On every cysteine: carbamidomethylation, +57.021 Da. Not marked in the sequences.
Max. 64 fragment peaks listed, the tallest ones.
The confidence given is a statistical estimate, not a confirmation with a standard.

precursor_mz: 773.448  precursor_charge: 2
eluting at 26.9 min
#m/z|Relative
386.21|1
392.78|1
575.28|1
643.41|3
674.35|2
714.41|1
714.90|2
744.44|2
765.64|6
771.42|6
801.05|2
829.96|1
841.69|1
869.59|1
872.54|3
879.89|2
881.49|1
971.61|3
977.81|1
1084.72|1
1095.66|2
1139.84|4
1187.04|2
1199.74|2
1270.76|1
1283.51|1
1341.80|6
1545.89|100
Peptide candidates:
#1 GFAADIVKLEEILK: 90%
PTMs: none
Formula: C72H120N16O21
Monoisotopic mass: 1544.8814 Da
Cleavages seen: 7 of 13
Measured neutral mass: 1544.881 Da
Order taken from the database: G1-F2, L9-K14
Annotation: b6 (575.28); b7 (674.35); y6 (744.44); y7 (872.54); y8 (971.61); y9 (1084.72); y10 (1199.74); y11 (1270.76); y12 (1341.80); precursor (1545.89)

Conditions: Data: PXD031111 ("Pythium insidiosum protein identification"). Taxon: Pythium sp. PV So7. Sample conditions: strain: Pi-S; material: cell-free culture filtrate; medium: Sabouraud dextrose broth; time: 7 days; treatment: 37 °C (body temperature). Proteolysis: trypsin. The peptides were measured on Bruker Daltonics micrOTOF series.